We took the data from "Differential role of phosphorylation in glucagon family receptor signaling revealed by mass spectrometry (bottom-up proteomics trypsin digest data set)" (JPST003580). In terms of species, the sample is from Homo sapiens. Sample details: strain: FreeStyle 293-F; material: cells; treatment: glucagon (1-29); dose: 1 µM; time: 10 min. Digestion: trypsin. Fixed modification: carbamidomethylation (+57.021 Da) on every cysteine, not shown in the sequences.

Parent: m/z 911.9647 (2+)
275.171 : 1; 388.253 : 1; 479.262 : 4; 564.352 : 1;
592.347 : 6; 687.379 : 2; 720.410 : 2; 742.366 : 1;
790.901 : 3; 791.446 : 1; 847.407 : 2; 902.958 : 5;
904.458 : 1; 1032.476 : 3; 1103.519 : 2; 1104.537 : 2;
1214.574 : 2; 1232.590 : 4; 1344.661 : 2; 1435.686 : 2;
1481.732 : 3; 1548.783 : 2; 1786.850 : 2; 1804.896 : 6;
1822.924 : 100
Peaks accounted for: 275.171 (y3) | 388.253 (y4) | 479.262 (b4) | 564.352 (a5) | 592.347 (b5) | 687.379 (y7) | 720.410 (b6) | 790.901 (y15++) | 791.446 (b7) | 847.407 (y8) | 902.958 (precursor-H2O++) | 1032.476 (y10) | 1103.519 (y11) | 1214.574 (y12-NH3) | 1344.661 (y13) | 1435.686 (b13) | 1481.732 (y14) | 1548.783 (b14) | 1822.924 (precursor)
Top hit: EIVHIQAGQCGNQIGAK - tentative, 50%; or EIVHLQAGQCGNQIGAK - tentative, 50%
Mass alone cannot separate the I and L versions.
Precursor neutral mass: 1821.915 Da